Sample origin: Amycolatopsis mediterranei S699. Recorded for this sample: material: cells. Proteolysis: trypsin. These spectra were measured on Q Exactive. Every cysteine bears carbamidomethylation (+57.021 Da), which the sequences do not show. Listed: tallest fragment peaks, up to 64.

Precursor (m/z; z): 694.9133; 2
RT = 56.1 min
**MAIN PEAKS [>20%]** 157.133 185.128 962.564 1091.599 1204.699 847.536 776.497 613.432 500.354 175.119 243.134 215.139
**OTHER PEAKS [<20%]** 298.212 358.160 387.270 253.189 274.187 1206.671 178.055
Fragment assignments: 175.119 y1, 274.187 y2, 387.270 y3, 500.354 y4, 613.432 y5, 776.497 y6, 847.536 y7, 962.564 y8, 1091.599 y9, 1204.699 y10, 185.128 b2, 298.212 b3, 157.133 a2, 215.139 LE-CO internal, 243.134 LE internal, 358.160 LED internal
Putative peptide: AILEDAYILLVR
Confidence in the match: 0.99
Calculated mass: 1387.8075 Da | Precursor mass error: +3.3 ppm | Backbone bonds with an ion: 10 of 11 | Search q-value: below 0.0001 | Protein match: Chaperonin GroEL (groEL, A0A9R0U687) | Position in protein: 211-222 | Species: Amycolatopsis mediterranei | Measured neutral mass: 1387.812 Da | Residues whose order the peaks leave open: A1-I2